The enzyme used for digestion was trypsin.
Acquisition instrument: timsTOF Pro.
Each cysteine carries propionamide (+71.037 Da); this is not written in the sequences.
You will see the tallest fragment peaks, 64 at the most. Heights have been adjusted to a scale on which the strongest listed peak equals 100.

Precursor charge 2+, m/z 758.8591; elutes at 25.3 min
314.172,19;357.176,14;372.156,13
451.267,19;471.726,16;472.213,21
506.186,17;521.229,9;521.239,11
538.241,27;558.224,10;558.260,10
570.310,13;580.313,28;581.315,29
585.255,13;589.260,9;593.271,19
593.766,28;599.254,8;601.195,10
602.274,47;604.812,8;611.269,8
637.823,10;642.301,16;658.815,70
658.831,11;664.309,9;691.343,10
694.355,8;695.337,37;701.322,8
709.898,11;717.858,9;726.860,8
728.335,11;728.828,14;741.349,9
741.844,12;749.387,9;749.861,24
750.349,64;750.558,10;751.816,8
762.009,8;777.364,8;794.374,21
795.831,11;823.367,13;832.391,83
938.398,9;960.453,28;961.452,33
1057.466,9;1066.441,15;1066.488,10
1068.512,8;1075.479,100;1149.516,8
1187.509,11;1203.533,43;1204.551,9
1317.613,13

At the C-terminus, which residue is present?
The residue is arginine (R).

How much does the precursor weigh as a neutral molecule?
Applying (m/z − 1.00728) × 2 yields 1515.704 Da.

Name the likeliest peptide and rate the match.
AEIQDQHDEYIR
Conf.: very strong, 99%

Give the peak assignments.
{"y3": 451.27, "y4": 580.31, "y5": 695.34, "y6": 832.39, "y7": 960.45, "y8": 1075.48, "y8(2+)": 538.24, "y9": 1203.53, "y9(2+)": 602.27, "y10(2+)": 658.82, "b3": 314.17, "b9": 1066.44, "y7-H2O(2+)": 471.73, "y7-NH3(2+)": 472.21, "y8-H2O": 1057.47, "y9-H2O(2+)": 593.27, "y9-NH3(2+)": 593.77, "precursor-H2O(2+)": 749.86, "precursor-NH3(2+)": 750.35, "internal IQD": 357.18, "y7 isotope": 961.45}